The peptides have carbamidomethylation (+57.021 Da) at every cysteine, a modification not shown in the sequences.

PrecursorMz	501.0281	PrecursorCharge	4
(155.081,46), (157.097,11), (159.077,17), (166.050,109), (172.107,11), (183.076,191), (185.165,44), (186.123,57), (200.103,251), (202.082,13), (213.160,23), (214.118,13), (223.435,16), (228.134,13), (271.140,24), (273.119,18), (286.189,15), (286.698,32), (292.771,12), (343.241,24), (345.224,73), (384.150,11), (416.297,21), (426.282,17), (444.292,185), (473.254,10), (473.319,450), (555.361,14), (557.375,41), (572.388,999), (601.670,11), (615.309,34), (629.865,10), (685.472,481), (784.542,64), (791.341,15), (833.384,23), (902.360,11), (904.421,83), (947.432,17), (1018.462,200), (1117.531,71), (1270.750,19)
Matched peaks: 416.297 [y3+ +LRK], 473.319 [y4+ +G], 572.388 [y5+ +V], 286.698 [y5++], 685.472 [y6+ +I], 343.241 [y6++], 784.542 [y7+ +V], 1270.750 [y12+], 200.103 [b2+ +AQ], 271.140 [b3+ +A], 286.189 [y2-NH3+], 555.361 [y5-NH3+], 183.076 [b2-NH3+], 172.107 [a2+], 157.097 [int VG], 159.077 [int AS], 185.165 [int VI-CO], 186.123 [int NV-CO], 202.082 [int SN], 213.160 [int VI], 214.118 [int NV], 228.134 [int LN], 273.119 [int ASN], 426.282 [int VGLR]
Likeliest peptide: AQASNMKDSGLNVIVGLRK, probability 0.90
Intensity explained: 74%
Source protein: Ketol-acid reductoisomerase (NADP(+)) (ilvC, A0A060HPS6)
Location: 32-50
Taxon: Nitrososphaera viennensis
Precursor neutral mass: 2000.083 Da

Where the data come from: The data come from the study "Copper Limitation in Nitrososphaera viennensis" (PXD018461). This one is from Nitrososphaera viennensis EN76. The sample: strain: EN76; material: cells; treatment: copper limitation (TETA chelator); time: 13 days; extract: TRIzol protein extract. Digestion enzyme: trypsin. Analysis was carried out on Q Exactive Plus. Fragments with a clear isotope pattern were recalculated as singly charged ions.